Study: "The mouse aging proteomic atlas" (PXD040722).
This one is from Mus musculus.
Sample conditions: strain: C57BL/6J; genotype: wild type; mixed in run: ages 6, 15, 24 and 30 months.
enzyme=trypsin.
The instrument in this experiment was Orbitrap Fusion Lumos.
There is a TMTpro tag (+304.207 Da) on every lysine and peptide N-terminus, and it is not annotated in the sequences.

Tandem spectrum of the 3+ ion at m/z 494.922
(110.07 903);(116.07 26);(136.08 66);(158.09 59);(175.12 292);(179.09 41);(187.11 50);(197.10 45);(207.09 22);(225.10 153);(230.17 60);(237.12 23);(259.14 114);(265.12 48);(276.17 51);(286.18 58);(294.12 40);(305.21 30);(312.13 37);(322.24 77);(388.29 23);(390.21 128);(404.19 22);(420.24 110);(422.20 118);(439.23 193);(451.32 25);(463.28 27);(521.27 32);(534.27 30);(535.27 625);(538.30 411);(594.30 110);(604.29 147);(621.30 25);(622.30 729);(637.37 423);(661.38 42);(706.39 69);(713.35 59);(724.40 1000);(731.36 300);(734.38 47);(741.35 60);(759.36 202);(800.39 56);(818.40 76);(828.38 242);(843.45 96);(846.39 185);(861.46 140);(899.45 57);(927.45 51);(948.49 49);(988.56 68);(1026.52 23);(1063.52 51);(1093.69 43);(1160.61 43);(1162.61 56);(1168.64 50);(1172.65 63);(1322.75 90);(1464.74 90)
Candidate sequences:
  DDSHSVVYTR (99%)
Modifications: only the fixed ones | Theoretical neutral mass: 1481.7435 Da | Share of listed intensity explained: 84% | Bonds covered: 9 of 9 | Protein: Amino acid transporter heavy chain SLC3A1 (Slc3a1, Q91WV7) | Position in protein: 574-583 | Neutral mass: 1481.744 Da
Peak assignments:
724.40: y6
110.07: imm(H)
622.30: b3
535.27: b2
637.37: y5
538.30: y4
731.36: a4
175.12: y1
828.38: b5-H2O
759.36: b4
439.23: y3
846.39: b5
225.10: internal SH
861.46: y7
422.20: y3-NH3
259.14: y2-NH3
420.24: b1
594.30: a3
843.45: y7-H2O
818.40: a5
706.39: y6-H2O
136.08: imm(Y)
741.35: b4-H2O
158.09: y1-NH3
286.18: internal SVV
276.17: y2
1063.52: y9
927.45: b6-H2O
187.11: internal SV
948.49: y8
265.12: internal YT
197.10: internal SH-CO
294.12: internal SHS-H2O
312.13: internal SHS
521.27: y4-NH3
305.21: tag ion
1026.52: b7-H2O
237.12: internal YT-CO
207.09: internal SH-H2O